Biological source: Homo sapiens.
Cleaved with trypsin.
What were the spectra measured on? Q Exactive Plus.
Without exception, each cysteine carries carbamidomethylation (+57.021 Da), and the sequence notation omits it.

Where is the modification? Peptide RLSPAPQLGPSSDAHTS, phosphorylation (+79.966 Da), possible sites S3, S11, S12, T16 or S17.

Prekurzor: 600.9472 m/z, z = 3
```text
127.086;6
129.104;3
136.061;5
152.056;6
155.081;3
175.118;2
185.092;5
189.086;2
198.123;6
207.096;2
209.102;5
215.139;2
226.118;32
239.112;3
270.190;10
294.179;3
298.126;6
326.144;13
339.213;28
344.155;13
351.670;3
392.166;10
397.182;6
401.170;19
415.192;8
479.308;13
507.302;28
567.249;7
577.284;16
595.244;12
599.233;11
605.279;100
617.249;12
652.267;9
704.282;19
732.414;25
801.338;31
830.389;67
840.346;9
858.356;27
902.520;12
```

With the modification on S3 there is a fit to b5 at 605.279, y8 at 801.338 and b7 at 830.389; with it on S11 there is not. Localization to S3 is in line with b5 at 605.279, y8 at 801.338 and b7 at 830.389; localization to S12 is not. ion(s): b5 at 605.279, y8 at 801.338 and b7 at 830.389 | fits: S3 | does not fit: T16. Result: site S3, RLS(+79.97)PAPQLGPSSDAHTS.

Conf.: 0.99
Labelled peaks: 605.279 -> b5; 830.389 -> b7; 226.118 -> internal PQ; 801.338 -> y8; 339.213 -> b3-98; 507.302 -> b5-98; 858.356 -> y9; 732.414 -> b7-98; 704.282 -> y7; 401.170 -> y8^2; 577.284 -> a5; 326.144 -> y3-18; 344.155 -> y3; 595.244 -> internal PSSDAH; 617.249 -> y6; 902.520 -> b9-98; 270.190 -> b2; 392.166 -> y8-18^2; 840.346 -> y9-18; 415.192 -> y4; 198.123 -> internal PQ-28; 127.086 -> b2-17^2; 397.182 -> y4-18; 185.092 -> internal PS; 209.102 -> internal AH; 155.081 -> internal GP; 351.670 -> b6^2; 239.112 -> internal HT; 207.096 -> y2; 189.086 -> y2-18